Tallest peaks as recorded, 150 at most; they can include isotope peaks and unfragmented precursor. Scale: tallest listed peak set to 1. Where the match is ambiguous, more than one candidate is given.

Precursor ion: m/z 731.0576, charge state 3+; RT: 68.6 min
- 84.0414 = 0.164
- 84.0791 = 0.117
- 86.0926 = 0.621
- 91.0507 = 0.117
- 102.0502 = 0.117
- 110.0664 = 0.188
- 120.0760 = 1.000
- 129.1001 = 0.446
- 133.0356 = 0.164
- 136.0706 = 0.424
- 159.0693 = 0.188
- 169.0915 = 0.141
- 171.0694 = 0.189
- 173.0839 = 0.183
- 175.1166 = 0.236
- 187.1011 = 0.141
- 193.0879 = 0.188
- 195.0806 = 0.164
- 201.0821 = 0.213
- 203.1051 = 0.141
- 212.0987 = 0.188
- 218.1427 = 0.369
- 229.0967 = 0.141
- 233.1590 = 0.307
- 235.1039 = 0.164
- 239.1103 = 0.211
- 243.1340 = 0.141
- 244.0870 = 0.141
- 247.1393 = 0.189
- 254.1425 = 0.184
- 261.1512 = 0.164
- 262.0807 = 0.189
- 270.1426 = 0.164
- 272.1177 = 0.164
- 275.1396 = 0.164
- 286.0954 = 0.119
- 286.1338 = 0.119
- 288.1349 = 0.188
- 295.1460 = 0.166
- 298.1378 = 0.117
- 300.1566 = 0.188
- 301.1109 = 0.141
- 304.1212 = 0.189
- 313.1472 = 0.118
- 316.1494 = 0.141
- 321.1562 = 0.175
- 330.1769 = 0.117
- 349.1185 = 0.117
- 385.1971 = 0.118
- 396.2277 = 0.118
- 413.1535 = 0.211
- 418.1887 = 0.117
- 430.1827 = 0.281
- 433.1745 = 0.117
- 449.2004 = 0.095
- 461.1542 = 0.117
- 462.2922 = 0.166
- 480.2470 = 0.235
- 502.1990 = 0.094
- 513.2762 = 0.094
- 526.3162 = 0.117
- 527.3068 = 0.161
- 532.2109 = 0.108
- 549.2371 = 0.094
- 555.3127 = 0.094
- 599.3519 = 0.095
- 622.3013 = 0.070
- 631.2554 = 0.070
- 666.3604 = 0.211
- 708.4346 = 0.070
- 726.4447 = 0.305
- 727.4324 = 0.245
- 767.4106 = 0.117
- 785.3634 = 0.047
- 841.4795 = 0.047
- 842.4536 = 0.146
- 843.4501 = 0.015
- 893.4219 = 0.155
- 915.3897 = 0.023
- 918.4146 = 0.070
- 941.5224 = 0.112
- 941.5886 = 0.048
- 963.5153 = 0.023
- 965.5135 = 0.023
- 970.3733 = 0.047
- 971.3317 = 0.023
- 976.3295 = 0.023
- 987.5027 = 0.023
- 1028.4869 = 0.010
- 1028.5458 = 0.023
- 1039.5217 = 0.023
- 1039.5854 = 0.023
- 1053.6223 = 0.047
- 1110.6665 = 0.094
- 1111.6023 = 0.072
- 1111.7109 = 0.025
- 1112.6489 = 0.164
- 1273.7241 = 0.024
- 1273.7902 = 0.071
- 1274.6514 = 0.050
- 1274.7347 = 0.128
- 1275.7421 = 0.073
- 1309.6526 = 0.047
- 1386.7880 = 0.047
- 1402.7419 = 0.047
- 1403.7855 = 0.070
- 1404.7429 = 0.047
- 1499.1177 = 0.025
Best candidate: FLSAAEAVEYGLVDSILTHR, probability 0.90
Modified residues: none; Molecular formula: C99H155N25O31; Error: +8.6 ppm; Backbone bonds with an ion: 9 of 19; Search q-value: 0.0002; Measured neutral mass: 2190.151 Da; Order not shown by the fragments: F1-L2, S3-V8, L12-V13, S15-I16, L17-H19
Fragment assignments: a1 (120.08) | a2 (233.16) | y6 (726.44) | y1 (175.12) | int. EAV (300.16) | y2-NH3 (295.15) | b2 (261.15) | y9²⁺ (527.31) | y15-H2O²⁺ (842.45) | int. DSI (316.15) | b3-H2O (330.18) | y4 (526.32) | y10 (1110.67) | y6-H2O (708.43) | y7 (841.48) | y9 (1053.62) | y12 (1402.74) | y11 (1273.72)

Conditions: Enzyme used for proteolysis: trypsin.